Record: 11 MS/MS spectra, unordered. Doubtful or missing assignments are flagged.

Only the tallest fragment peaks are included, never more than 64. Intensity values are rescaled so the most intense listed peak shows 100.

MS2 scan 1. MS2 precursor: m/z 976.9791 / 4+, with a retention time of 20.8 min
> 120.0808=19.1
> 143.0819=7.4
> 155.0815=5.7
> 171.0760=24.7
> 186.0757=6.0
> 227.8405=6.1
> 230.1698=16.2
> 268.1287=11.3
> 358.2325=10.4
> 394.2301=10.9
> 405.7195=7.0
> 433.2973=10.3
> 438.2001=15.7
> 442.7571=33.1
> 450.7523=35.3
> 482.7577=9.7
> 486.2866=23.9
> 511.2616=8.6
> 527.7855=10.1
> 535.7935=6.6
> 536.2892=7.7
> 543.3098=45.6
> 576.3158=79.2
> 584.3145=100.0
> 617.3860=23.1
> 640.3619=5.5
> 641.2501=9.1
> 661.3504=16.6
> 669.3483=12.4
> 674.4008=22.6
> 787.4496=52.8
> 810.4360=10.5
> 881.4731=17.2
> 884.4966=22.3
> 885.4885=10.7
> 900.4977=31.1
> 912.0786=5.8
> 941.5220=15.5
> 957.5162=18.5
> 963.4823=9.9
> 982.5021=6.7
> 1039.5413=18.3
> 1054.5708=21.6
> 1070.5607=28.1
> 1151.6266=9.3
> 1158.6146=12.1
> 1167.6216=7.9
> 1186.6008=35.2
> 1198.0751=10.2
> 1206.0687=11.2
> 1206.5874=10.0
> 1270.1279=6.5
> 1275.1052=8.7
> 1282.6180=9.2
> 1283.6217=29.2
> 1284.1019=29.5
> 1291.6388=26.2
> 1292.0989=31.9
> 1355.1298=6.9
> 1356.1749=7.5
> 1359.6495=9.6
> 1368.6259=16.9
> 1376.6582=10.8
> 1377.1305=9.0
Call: no reliable match
Measured neutral mass: 3903.887 Da

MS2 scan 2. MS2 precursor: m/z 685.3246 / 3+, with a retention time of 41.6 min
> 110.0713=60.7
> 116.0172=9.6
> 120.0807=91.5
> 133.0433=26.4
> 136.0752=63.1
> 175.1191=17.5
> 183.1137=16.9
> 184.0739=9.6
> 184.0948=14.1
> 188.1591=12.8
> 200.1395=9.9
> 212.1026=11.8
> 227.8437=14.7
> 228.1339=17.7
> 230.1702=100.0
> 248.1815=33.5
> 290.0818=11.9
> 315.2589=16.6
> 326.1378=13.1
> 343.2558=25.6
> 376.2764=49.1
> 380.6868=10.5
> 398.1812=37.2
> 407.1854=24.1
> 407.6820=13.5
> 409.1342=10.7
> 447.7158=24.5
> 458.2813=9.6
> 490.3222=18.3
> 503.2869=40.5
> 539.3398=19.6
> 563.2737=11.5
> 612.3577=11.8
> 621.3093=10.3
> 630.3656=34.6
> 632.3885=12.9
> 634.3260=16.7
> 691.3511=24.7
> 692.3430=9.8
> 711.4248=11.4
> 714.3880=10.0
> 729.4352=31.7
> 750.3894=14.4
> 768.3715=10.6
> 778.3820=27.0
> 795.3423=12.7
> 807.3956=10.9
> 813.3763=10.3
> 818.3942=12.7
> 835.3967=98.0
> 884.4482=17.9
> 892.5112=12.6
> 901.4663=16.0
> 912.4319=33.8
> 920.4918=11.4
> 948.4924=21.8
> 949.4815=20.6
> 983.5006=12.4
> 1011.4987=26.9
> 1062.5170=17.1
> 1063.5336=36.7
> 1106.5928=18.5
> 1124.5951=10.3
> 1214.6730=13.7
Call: unknown
Measured neutral mass: 2052.952 Da

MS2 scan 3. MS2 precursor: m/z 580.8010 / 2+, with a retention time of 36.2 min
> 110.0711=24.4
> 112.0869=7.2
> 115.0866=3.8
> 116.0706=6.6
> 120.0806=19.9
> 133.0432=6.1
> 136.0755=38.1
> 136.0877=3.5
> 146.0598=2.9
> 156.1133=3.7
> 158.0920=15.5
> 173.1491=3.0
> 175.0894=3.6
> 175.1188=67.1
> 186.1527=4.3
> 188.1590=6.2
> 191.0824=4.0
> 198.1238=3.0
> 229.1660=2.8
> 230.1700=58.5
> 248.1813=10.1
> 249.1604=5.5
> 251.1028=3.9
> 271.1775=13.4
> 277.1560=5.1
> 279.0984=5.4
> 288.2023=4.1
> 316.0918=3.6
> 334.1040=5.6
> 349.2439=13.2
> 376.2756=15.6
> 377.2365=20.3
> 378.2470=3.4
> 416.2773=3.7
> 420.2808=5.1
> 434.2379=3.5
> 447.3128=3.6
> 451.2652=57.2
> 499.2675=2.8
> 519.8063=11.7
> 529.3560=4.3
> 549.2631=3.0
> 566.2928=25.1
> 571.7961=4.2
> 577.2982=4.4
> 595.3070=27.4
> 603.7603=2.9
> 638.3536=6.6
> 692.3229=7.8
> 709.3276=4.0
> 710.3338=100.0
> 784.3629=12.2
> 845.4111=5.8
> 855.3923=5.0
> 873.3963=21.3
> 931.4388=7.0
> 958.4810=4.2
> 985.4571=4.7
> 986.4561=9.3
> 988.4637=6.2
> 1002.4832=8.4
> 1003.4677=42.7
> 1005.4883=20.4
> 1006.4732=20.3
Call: no reliable match
Measured neutral mass: 1159.587 Da

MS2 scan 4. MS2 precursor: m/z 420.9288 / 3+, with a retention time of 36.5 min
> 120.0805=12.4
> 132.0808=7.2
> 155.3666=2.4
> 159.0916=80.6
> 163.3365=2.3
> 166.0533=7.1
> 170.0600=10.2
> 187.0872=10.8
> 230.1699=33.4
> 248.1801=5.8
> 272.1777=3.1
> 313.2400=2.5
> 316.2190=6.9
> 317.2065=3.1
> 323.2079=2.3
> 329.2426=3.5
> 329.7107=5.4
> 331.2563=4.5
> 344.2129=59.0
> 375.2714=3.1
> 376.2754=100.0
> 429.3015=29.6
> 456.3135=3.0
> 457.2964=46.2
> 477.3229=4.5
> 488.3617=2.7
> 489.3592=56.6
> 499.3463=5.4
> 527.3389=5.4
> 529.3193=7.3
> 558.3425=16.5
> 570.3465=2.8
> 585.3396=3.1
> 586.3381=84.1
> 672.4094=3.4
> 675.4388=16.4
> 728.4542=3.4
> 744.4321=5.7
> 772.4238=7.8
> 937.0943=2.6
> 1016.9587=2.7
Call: [TMT6plex]-GGLEWLK[TMT6plex] (80%)
Measured neutral mass: 1259.765 Da
Interpreted peaks:
ion	m/z
imm. W	159.0916
tag ion	230.1699
a2	316.2190
y3-NH3++	329.7107
b2	344.2129
y1	376.2754
a3	429.3015
b3	457.2964
y2	489.3592
a4	558.3425
b4	586.3381
y3	675.4388
b5	772.4238

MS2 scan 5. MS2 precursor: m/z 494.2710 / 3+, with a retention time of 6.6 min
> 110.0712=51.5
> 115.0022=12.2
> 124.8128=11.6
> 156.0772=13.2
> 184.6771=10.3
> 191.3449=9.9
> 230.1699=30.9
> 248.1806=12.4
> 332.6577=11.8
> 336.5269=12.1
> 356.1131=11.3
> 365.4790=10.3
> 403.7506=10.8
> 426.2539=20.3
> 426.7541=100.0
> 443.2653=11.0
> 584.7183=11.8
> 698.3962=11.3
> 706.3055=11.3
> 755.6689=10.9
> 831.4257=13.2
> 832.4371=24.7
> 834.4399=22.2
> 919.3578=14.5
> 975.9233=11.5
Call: none found
Measured neutral mass: 1479.791 Da

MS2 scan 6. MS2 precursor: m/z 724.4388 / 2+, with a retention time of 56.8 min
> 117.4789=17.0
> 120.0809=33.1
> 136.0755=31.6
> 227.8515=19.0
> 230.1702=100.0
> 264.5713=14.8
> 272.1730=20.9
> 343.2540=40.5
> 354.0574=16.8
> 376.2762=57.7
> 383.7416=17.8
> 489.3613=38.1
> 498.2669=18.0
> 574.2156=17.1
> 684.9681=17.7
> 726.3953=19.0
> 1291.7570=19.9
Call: none found
Measured neutral mass: 1446.863 Da

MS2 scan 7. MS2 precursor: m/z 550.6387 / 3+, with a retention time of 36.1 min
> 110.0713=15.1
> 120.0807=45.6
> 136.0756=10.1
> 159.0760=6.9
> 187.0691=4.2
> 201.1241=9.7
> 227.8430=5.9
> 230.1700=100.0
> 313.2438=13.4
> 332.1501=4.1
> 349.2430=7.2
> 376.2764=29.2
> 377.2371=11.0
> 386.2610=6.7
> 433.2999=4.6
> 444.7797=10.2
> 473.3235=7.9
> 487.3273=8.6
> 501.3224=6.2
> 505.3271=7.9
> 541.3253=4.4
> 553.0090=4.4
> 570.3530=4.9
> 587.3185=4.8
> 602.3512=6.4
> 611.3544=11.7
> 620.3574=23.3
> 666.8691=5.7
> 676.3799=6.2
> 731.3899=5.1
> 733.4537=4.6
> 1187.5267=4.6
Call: not identified
Measured neutral mass: 1648.894 Da

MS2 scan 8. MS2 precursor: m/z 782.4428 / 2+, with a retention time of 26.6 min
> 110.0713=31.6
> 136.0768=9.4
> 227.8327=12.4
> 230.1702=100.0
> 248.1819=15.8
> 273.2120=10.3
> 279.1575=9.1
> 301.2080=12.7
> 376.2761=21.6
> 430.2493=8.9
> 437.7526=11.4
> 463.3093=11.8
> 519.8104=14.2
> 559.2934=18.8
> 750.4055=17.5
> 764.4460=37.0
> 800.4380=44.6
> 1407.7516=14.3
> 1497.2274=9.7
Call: [TMT6plex]-AEELQPGFSK[TMT6plex] (95%)
Cleavages seen: 6 of 9; Organism: Homo sapiens; Measured neutral mass: 1562.871 Da; Stretches of unproven order: L4-Q5, P6-F8
Interpreted peaks:
ion	m/z
tag ion	230.1702
a1	273.2120
b1	301.2080
y1	376.2761
b2	430.2493
y6-H2O++	437.7526
y2	463.3093
b3	559.2934
y5	764.4460
b5	800.4380

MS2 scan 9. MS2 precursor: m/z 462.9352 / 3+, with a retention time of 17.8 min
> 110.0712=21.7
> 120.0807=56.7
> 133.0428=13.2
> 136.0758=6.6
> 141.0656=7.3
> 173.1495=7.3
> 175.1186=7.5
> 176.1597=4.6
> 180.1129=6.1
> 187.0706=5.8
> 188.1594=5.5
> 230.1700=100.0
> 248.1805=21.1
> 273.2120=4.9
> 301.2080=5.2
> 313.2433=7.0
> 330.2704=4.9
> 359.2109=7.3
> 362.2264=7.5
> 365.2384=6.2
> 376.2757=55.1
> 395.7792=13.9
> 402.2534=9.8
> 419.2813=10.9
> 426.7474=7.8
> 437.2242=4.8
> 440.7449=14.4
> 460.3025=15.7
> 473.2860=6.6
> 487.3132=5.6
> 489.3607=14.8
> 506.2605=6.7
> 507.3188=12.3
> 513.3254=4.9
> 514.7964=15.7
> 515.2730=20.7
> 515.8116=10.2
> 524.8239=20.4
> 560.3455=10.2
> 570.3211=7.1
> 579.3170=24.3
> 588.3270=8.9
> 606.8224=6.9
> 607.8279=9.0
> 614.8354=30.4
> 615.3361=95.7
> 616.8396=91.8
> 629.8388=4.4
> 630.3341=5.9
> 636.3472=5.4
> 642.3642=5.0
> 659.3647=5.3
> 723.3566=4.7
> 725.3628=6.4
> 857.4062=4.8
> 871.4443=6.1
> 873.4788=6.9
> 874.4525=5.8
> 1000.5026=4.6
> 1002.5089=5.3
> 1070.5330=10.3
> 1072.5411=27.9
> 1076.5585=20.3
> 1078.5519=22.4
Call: unidentified
Measured neutral mass: 1385.784 Da

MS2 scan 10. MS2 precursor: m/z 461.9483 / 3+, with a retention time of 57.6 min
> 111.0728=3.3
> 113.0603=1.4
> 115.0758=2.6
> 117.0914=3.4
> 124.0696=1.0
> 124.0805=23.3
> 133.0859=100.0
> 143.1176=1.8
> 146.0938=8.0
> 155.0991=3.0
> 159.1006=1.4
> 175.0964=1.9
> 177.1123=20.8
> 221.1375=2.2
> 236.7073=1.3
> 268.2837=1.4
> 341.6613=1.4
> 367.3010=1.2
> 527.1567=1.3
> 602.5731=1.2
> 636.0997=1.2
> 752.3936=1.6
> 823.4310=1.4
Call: unidentified
Measured neutral mass: 1382.823 Da

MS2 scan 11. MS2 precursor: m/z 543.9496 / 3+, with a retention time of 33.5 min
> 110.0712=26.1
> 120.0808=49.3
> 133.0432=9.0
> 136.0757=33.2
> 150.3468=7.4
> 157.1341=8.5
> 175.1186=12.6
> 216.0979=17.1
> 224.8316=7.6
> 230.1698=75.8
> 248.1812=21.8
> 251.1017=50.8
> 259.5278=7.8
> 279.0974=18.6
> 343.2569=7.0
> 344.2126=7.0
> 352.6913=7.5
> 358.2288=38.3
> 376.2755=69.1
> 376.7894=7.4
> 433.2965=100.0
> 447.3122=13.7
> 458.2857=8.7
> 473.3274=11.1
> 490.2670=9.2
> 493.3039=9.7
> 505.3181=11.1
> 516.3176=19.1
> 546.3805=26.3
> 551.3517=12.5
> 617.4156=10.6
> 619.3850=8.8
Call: unidentified
Measured neutral mass: 1628.827 Da

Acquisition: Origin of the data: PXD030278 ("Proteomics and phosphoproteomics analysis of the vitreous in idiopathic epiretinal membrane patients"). The sample was taken from Homo sapiens. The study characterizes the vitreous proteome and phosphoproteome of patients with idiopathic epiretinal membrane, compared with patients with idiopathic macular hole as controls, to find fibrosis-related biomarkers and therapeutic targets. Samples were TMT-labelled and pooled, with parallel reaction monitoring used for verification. Experimental condition: material: vitreous humor. Proteins were proteolysed with trypsin. These are HCD spectra acquired on Orbitrap Exploris 480.